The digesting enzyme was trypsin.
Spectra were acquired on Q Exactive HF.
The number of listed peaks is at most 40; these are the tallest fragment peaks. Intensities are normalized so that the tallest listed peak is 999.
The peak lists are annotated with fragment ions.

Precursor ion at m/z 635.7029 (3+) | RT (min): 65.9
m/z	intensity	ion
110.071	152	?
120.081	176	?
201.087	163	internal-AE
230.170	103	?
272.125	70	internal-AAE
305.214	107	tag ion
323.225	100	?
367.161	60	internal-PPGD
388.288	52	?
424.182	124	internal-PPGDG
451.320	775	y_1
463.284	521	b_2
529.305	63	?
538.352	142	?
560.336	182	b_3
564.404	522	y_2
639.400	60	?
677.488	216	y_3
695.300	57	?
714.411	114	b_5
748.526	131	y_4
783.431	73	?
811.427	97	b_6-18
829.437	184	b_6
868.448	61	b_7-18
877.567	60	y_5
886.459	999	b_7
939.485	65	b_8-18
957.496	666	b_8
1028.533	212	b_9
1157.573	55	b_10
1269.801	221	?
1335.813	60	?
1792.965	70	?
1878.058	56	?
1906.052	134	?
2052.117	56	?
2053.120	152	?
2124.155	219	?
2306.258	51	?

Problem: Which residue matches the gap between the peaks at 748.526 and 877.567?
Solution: Peak-to-peak difference 129.041; matches glutamate (E), residue mass 129.043.

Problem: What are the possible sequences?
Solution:
#1 (tmtpro)-SAPPGDGAAEALLK(tmtpro), 99%

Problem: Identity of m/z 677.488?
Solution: The identity of the m/z 677.488 peak is y_3: the last 3 residues (LLK), charge 1+.

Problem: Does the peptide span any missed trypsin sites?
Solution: No, none.

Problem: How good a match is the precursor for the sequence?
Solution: By calculation the m/z is 635.7028, which means an error of +0.2 ppm.